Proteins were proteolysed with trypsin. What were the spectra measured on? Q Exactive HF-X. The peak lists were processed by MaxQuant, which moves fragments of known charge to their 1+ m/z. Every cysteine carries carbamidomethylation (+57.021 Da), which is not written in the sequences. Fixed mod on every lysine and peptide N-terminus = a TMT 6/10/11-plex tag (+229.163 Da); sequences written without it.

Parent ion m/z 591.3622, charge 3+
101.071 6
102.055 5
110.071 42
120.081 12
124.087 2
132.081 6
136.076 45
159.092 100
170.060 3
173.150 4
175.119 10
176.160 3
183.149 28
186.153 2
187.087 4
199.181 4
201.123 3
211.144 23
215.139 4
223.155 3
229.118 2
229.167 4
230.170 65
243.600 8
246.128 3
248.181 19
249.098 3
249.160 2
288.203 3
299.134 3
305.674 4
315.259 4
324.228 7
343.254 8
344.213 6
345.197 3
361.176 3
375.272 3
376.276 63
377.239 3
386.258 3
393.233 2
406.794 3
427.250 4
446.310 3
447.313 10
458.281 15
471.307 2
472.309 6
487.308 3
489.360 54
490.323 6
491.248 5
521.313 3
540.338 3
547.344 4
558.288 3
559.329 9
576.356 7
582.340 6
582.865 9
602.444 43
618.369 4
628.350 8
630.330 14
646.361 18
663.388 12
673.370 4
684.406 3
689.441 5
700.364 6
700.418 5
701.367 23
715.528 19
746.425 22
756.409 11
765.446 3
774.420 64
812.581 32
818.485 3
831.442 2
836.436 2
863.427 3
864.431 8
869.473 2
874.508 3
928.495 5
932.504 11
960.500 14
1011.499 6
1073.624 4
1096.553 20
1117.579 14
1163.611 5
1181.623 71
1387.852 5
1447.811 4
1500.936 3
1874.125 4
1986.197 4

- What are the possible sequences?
  - LDTSQWPLLLK	firm

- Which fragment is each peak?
  y1+ (376.276), y2+ (489.360), y3+ (602.444), y4+ (715.528), y5+ (812.581), y5++ (406.794), b1+ (343.254), b2+ (458.281), b3+ (559.329), b4+ (646.361), b5+ (774.420), b6+ (960.500), b4-H2O+ (628.350), b5-H2O+ (756.409), a1+ (315.259), a4+ (618.369), a5+ (746.425), a6+ (932.504), int(PLL) (324.228), imm(Q) (101.071), imm(W) (159.092), cleaved tag (230.170)

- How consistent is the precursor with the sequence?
  The m/z calculates to 591.3623, so the error is -0.1 ppm.

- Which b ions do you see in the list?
  b1, b2, b3, b4, b5 and b6.